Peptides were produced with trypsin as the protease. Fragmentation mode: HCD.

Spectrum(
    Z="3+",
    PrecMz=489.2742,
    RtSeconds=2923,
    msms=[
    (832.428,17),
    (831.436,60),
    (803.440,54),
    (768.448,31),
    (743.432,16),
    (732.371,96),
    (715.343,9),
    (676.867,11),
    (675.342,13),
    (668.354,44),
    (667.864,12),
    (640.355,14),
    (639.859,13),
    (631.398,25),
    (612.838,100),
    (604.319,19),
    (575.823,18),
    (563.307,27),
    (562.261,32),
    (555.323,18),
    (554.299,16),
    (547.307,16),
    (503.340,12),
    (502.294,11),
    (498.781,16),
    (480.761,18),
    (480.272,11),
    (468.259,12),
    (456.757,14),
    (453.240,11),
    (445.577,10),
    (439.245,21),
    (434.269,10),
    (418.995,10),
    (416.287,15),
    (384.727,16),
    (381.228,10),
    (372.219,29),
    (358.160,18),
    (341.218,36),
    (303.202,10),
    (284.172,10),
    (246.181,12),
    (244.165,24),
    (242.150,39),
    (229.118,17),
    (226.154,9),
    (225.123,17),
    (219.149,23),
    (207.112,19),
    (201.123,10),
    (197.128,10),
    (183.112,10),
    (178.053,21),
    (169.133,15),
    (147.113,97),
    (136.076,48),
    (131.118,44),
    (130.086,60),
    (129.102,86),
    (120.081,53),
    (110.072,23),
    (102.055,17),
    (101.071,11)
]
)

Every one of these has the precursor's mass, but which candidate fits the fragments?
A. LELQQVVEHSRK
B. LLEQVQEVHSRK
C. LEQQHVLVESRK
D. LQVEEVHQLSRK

Option D. Matched b and y fragment ions: 2 for A, 2 for B, 2 for C and 9 for D.

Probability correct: 0.99
Fragment matches:
imm Q: 101.071
imm E: 102.055
imm H: 110.072
y1-H2O: 129.102
y1-NH3: 130.086
y1: 147.113
b2-NH3: 225.123
b2: 242.150
b3: 341.218
int. VEE: 358.160
y6(2+): 384.727
y8(2+): 498.781
y9-H2O(2+): 554.299
y9(2+): 563.307
y10-NH3(2+): 604.319
y10(2+): 612.838
y11-H2O(2+): 667.864
y11-NH3(2+): 668.354
y11(2+): 676.867
y6: 768.448
Probably mixed in: RFEELGVK (2+, m/z 489.27): y2 246.181, y3 303.202, y4 416.287, b4 562.261, b5 675.342, b6 732.371, b7 831.436